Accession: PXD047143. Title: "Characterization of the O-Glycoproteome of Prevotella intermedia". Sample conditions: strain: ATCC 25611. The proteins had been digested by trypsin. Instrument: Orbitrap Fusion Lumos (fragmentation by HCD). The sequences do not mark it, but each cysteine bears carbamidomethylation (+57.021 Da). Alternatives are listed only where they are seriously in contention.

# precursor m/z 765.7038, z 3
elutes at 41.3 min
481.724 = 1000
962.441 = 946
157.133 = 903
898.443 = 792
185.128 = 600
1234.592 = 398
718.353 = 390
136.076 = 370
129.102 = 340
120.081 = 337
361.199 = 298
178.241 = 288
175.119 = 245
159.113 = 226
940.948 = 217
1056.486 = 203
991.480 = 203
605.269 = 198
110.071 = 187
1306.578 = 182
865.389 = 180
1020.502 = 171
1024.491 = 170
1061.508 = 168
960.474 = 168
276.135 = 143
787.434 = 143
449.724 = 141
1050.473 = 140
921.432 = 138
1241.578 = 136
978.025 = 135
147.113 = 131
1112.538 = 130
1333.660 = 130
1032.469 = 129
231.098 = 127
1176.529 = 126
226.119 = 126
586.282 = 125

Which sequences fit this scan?
ALETGYINKEDVPM[+15.9949]LDEWR (confident)

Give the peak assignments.
Imm-Y (136.076) | a2+ (157.133) | y1+ (175.119) | b2+ (185.128) | int ET (231.098) | y2+ (361.199) | y7-CH4SO++ (449.724) | y7++ (481.724) | y4+ (605.269) | y5+ (718.353) | y6+ (865.389) | y7-CH4SO+ (898.443) | y15++ (940.948) | y7+ (962.441) | y16++ (991.480) | y8+ (1061.508) | y18++ (1112.538) | y9+ (1176.529) | b11+ (1234.592) | y10-CH4SO+ (1241.578) | b12+ (1333.660)

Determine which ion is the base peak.
m/z 481.724 is y7++: the last 7 residues (PMLDEWR), charge 2+.